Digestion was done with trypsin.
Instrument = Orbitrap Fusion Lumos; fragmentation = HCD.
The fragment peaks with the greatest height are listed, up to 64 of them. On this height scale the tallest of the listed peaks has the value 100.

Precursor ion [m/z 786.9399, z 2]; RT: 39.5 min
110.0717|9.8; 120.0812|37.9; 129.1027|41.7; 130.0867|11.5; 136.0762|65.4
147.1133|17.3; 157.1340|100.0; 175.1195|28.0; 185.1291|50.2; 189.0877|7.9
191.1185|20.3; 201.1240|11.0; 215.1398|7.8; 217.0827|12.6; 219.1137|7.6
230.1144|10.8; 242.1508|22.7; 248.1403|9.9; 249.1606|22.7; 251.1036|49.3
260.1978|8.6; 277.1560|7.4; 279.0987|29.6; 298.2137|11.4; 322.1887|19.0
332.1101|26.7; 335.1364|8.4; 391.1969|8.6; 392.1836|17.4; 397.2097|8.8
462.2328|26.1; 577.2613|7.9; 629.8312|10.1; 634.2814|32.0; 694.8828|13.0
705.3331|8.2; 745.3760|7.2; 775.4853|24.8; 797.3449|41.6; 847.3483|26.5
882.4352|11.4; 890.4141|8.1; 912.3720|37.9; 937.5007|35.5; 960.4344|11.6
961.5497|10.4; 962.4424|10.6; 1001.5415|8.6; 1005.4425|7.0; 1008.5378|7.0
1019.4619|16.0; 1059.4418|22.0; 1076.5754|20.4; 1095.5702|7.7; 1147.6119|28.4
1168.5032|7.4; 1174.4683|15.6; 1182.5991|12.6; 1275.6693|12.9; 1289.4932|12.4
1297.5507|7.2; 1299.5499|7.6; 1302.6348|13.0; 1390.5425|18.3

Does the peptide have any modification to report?
Nope.

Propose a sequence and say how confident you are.
ALLQADADYRPVLK (99%)

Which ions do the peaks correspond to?
129.1027 is y1-H2O, 130.0867 is y1-NH3, 136.0762 is Y immonium, 147.1133 is y1, 157.1340 is a2, 185.1291 is b2, 260.1978 is y2, 298.2137 is b3, 629.8312 is y11-NH3++, 694.8828 is y12++, 775.4853 is y6, 961.5497 is y8, 1076.5754 is y9, 1147.6119 is y10, 1275.6693 is y11

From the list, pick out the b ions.
b2 and b3.

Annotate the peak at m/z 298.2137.
m/z 298.2137: b3, the first 3 residues (ALL), charge 1+.

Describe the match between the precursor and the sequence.
Calculation gives m/z 786.9408, hence an error of -1.2 ppm.